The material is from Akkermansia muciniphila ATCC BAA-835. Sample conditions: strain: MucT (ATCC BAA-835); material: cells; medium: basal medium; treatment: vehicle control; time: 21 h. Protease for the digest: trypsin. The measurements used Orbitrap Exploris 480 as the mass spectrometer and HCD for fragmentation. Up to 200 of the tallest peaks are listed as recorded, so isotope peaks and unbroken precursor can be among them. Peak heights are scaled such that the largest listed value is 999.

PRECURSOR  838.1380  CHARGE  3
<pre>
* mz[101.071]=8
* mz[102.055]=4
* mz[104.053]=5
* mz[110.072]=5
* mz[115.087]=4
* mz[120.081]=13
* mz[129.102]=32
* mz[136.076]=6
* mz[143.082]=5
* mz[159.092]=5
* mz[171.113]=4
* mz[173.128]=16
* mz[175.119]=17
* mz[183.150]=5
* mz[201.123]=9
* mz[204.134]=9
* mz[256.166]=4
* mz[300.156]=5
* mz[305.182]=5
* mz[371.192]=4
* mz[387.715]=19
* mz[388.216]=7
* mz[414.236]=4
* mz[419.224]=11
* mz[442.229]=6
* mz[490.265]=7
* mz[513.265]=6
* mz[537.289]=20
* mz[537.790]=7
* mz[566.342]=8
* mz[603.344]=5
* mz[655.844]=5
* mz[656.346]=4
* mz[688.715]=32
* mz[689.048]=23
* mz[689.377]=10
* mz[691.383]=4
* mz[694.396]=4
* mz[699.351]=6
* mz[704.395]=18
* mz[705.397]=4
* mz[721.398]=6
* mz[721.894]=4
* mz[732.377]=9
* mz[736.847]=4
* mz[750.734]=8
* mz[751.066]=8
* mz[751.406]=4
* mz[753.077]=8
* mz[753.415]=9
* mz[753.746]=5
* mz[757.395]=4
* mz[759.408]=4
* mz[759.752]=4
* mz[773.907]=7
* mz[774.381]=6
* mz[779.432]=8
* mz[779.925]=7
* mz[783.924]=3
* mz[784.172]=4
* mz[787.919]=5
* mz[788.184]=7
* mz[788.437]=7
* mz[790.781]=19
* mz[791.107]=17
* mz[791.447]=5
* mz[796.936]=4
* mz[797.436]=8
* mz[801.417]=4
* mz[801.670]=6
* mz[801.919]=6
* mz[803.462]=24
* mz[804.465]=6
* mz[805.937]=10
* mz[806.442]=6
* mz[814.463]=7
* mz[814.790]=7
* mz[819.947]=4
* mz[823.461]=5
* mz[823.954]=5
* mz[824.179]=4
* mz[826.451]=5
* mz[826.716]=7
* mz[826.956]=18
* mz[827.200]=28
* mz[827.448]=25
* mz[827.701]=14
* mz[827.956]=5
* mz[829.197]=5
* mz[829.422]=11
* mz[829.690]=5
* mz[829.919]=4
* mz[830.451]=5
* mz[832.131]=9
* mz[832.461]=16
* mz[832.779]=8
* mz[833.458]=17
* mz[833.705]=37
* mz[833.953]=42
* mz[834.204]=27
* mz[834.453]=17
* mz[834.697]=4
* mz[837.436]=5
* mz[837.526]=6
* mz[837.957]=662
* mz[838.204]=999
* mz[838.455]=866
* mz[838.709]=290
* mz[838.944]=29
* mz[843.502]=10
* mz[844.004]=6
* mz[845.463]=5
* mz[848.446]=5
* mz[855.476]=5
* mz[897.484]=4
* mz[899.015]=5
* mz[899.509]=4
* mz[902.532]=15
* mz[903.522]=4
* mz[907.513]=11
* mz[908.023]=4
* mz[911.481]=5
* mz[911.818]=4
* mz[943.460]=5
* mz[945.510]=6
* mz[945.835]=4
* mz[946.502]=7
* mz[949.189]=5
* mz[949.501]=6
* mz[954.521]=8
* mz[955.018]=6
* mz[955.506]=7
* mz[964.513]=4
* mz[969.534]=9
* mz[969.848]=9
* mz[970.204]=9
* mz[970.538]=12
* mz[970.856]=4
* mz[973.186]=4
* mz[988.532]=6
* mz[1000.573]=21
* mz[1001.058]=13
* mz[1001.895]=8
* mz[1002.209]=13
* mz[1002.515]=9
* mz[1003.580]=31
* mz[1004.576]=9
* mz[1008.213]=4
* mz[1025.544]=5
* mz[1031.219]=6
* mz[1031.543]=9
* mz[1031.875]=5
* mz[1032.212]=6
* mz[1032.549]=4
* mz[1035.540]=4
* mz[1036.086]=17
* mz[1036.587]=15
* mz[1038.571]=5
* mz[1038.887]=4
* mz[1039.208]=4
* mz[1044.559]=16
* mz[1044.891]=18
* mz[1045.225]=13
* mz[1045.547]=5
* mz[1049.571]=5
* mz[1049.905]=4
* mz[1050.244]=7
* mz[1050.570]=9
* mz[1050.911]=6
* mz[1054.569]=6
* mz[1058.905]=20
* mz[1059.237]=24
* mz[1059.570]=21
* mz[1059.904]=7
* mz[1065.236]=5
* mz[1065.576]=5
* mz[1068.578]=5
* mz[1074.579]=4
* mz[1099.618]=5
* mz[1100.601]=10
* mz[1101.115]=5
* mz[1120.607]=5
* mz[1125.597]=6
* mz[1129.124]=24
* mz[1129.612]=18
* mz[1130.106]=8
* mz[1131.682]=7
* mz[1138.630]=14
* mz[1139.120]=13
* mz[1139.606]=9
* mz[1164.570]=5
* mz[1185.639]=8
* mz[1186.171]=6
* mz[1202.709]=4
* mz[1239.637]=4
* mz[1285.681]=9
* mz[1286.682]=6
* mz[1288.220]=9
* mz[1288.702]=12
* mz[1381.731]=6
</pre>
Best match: AALGEAWQKVANAAKTVVTLASQGK (prob. 99%)
Modifications: none
Elemental formula: C111H186N32O34
Calculated mass: 2511.3809 Da
Mass error: +4.5 ppm
Intensity explained: 11%
Protein match: Uncharacterized protein (Amuc_0513, B2UNY1)
Residues: 581-605
Precursor neutral mass: 2511.392 Da
Marked peaks:
- imm Q, 101.071
- imm E, 102.055
- a2, 115.087
- y1-H2O, 129.102
- b2, 143.082
- imm W, 159.092
- y2, 204.134
- b3, 256.166
- internal LGE, 300.156
- internal ALGE, 371.192
- a5, 414.236
- y4, 419.224
- b5, 442.229
- y5, 490.265
- b6, 513.265
- y11 2+, 566.342
- y6, 603.344
- b13 2+, 655.844
- b13 2+ iso1, 656.346
- y14 2+, 694.396
- b7, 699.351
- y7, 704.395
- y7 iso1, 705.397
- y15-NH3 2+, 721.398
- y15-NH3 2+ iso1, 721.894
- y23 3+, 790.781
- b16-H2O 2+, 796.936
- b16-NH3 2+, 797.436
- y8, 803.462
- y8 iso1, 804.465
- b16 2+, 805.937
- b16 2+ iso1, 806.442
- precursor-H2O 3+, 832.131
- precursor-NH3 3+, 832.461
- y17 2+, 843.502
- y17 2+ iso1, 844.004
- b17 2+, 855.476
- y18-NH3 2+, 899.015
- y18-NH3 2+ iso1, 899.509
- y9, 902.532
- y18 2+, 907.513
- b9, 955.506
- y19 2+, 1000.573
- y10, 1003.580
- y10 iso1, 1004.576
- y20 2+, 1036.086
- y20 2+ iso1, 1036.587
- b21-H2O 2+, 1038.571
- b10, 1054.569
- y21 2+, 1100.601
- y22-NH3 2+, 1120.607
- b11, 1125.597
- y22 2+, 1129.124
- y11, 1131.682
- y23 2+, 1185.639
- y12, 1202.709
- b12, 1239.637
- b14, 1381.731